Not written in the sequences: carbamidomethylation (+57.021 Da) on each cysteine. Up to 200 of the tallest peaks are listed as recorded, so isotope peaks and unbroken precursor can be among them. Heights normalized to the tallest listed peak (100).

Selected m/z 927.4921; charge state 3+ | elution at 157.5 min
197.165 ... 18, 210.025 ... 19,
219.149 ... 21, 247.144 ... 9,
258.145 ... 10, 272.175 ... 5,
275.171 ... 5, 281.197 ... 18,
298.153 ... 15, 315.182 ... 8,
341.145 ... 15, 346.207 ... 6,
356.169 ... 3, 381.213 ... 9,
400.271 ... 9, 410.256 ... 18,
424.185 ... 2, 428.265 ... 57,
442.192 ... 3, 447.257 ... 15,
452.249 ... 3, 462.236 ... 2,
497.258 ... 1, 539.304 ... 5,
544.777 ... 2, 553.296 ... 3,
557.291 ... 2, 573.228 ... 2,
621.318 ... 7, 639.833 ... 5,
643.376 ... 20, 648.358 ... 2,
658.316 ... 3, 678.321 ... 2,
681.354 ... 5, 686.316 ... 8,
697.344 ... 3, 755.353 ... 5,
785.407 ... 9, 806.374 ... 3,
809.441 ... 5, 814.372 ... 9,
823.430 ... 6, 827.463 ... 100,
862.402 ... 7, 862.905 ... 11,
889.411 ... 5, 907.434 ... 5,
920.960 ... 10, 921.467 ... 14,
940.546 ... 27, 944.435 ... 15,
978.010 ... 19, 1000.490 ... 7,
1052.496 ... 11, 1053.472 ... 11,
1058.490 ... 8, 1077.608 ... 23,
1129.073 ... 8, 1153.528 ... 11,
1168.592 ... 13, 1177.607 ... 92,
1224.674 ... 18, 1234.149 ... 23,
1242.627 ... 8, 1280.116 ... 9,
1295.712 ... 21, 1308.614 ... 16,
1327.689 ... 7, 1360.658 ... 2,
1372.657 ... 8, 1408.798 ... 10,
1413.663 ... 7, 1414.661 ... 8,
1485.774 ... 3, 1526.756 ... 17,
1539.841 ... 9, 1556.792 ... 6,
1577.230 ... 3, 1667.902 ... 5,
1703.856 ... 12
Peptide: KWLPAGDTMLQMIAFHLPSPVTAQK - 0.99
PTMs: none
Precursor mass error: -0.3 ppm
Matched intensity: 52%
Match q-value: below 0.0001
From protein: Elongation factor 2 (eef-2, P29691)
Residues: 336-360
Protein's organism: Caenorhabditis elegans
Measured neutral mass: 2779.454 Da
Fragment matches: y2-NH3 (258.145); y2 (275.171); b2-NH3 (298.153); b2 (315.182); internal PAGD (341.145); y3 (346.207); internal AFH (356.169); internal PSPV (381.213); a3 (400.271); b3-H2O (410.256); b3 (428.265); internal PAGDT (442.192); y4 (447.257); y10^2+ (539.304); internal PSPVTA (553.296); b10^2+ (557.291); b11^2+ (621.318); y6 (643.376); y12^2+ (648.358); b12-NH3^2+ (678.321); y8-H2O (809.441); y8 (827.463); b16^2+ (920.960); b16^2+ M+1 (921.467); y9 (940.546); b9 (1000.490); y10 (1077.608); y22-NH3^2+ (1168.592); y11 (1224.674); y12 (1295.712); b12 (1372.657); y13 (1408.798); b13 (1485.774); y14 (1539.841); b14 (1556.792); y15 (1667.902); b15 (1703.856)

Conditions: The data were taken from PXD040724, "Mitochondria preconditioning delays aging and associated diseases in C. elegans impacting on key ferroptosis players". This one is from Caenorhabditis elegans. The study asks whether mild iron depletion, through frataxin silencing or the iron chelator bipyridine, protects C. elegans against hypoxia-, age- and proteotoxicity-induced neuromuscular decline, possibly by counteracting ferroptosis. Proteomics of worm lysates was used to examine the mechanism. Sample conditions: material: whole worms; extract: tryptic digest of worm lysate. Digest: trypsin. Data were collected on Q Exactive.